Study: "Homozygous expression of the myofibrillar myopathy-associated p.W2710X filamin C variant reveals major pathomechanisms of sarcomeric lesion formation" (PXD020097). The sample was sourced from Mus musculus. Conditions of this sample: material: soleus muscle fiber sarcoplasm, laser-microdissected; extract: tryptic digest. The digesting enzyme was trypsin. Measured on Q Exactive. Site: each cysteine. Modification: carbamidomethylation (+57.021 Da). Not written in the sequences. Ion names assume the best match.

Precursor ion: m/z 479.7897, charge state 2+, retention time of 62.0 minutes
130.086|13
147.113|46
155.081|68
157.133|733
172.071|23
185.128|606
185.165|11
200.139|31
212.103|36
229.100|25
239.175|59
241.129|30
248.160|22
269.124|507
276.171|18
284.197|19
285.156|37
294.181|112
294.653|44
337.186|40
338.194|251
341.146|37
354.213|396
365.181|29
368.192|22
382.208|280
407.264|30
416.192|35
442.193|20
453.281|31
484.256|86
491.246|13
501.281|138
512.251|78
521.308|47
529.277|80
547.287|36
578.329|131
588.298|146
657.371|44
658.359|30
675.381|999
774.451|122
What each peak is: 147.113: y1 | 294.181: y2 | 407.264: y3 | 521.308: y4 | 578.329: y5 | 675.381: y6 | 338.194: y6 2+ | 774.451: y7 | 185.128: b2 | 284.197: b3 | 130.086: y1-NH3 | 276.171: y2-H2O | 658.359: y6-NH3 | 157.133: a2 | 155.081: int(PG) | 172.071: int(GN) | 269.124: int(PGN) | 285.156: int(GNI) | 368.192: int(VPGN) | 382.208: int(PGNI) | 529.277: int(PGNIF)
Proposed peptide: ALVPGNIFK
Chance of being right: 0.99
Monoisotopic mass: 957.5648 Da; Precursor mass error: +0.1 ppm; Matched intensity: 75%; Protein match: Titin (Ttn, A2ASS6); Position in protein: 23100-23108; Precursor neutral mass: 957.565 Da